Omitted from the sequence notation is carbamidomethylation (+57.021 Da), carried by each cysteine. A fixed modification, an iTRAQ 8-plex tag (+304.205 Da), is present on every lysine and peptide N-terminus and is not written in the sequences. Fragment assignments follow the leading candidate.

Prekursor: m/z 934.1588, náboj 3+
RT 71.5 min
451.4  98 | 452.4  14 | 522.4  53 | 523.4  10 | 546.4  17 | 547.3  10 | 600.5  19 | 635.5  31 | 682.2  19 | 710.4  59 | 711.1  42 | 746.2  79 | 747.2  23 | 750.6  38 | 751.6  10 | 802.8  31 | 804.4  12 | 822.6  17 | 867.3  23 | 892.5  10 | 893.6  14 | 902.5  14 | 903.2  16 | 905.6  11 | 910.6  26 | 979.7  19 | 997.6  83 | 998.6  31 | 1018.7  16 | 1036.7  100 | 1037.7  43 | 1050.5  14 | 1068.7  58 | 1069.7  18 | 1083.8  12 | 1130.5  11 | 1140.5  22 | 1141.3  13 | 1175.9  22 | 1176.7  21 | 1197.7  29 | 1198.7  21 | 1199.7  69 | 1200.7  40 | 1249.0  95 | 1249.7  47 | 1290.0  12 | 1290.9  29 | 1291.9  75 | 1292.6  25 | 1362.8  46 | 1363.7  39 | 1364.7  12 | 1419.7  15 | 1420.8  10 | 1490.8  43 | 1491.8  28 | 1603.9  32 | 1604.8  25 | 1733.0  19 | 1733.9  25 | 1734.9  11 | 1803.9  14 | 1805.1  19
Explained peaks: 451.4 is y1, 522.4 is y2, 635.5 is y3, 750.6 is y4, 910.6 is y5, 997.6 is y6, 1068.7 is y7, 1197.7 is y8, 546.4 is b2, 822.6 is b4, 1036.7 is b6, 1199.7 is b7, 600.5 is b7^2+, 1362.8 is b8, 1419.7 is b9, 710.4 is b9^2+, 1490.8 is b10, 746.2 is b10^2+, 1603.9 is b11, 802.8 is b11^2+, 1733.0 is b12, 867.3 is b12^2+, 1803.9 is b13, 902.5 is b13^2+, 1083.8 is b16^2+, 1140.5 is b17^2+, 892.5 is y5-18, 979.7 is y6-18, 1050.5 is y7-18, 905.6 is b5-18, 1018.7 is b6-18, 893.6 is y5-17 or b13-18^2+, 1175.9 is b18^2+ or y18-18^2+, 452.4 is y1 13C, 523.4 is y2 13C, 751.6 is y4 13C, 998.6 is y6 13C, 1037.7 is b6 13C, 1069.7 is y7 13C, 1198.7 is y8 13C, 1200.7 is b7 13C, 1363.7 is b8 13C, 1420.8 is b9 13C, 1491.8 is b10 13C, 1604.8 is b11 13C, 1733.9 is b12 13C
Matches:
1) QIFETIYYGALEASCDLAK | 0.99
PTMs: only the fixed ones; Precursor mass error: -2.5 ppm; Bonds covered: 15 of 18; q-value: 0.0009

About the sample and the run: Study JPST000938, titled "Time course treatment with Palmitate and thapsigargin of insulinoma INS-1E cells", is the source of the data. Organism of origin: Rattus rattus. Digested with trypsin. Data were collected with CID fragmentation on LTQ Orbitrap Velos. Low-resolution MS/MS; allow 0.5 m/z on fragment masses.